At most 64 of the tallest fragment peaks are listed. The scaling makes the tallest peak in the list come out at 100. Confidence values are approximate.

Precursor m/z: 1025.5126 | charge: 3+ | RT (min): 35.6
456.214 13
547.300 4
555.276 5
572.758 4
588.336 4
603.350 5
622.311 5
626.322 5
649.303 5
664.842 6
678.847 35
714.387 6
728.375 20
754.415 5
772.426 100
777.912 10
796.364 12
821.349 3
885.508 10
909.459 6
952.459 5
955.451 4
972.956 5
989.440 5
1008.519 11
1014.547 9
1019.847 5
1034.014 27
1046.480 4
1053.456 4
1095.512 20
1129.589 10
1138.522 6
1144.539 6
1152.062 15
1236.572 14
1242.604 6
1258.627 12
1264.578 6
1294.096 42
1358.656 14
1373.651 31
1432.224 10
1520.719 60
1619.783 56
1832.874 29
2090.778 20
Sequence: IVFKN(deam)NAGYPHNVVFDEDEIPSGVDVAK
Certainty: 0.95
Modified residues: deamidation on N5; Elemental formula: C139H208N34O45; Monoisotopic mass: 3073.5033 Da; Mass error: +4.1 ppm; Explained intensity: 79%; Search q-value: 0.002; Protein match: Plastocyanin major isoform, chloroplastic (DRT112, P42699); Location: 95-122; Observed mass: 3073.516 Da
Peak assignments: 772.426 = y8 | 1520.719 = y14 | 1619.783 = y15 | 1294.096 = y24++ | 678.847 = b12++ | 1373.651 = y13 | 1832.874 = y17 | 1034.014 = y19++ | 728.375 = b13++ | 1095.512 = b19++ | 1152.062 = b20++ | 1236.572 = y23++ | 456.214 = int. PSGVD | 1258.627 = y12 | 1008.519 = b9 | 1129.589 = y11 | 777.912 = b14++ | 885.508 = y9 | 1014.547 = y10 | 754.415 = y8-H2O | 1019.847 = precursor-NH3+++ | 603.350 = b5 | 555.276 = int. PSGVDV | 588.336 = y6 | 547.300 = int. PHNVV

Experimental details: Sample from Arabidopsis thaliana. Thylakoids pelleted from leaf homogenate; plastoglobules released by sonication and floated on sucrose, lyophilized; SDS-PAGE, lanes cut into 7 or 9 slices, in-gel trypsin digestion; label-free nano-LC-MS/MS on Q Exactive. The sample: strain: Col-0; time: 2.5 weeks growth; medium: soil, 16 hour photoperiod. Protein cleavage by trypsin. Recorded on Q Exactive.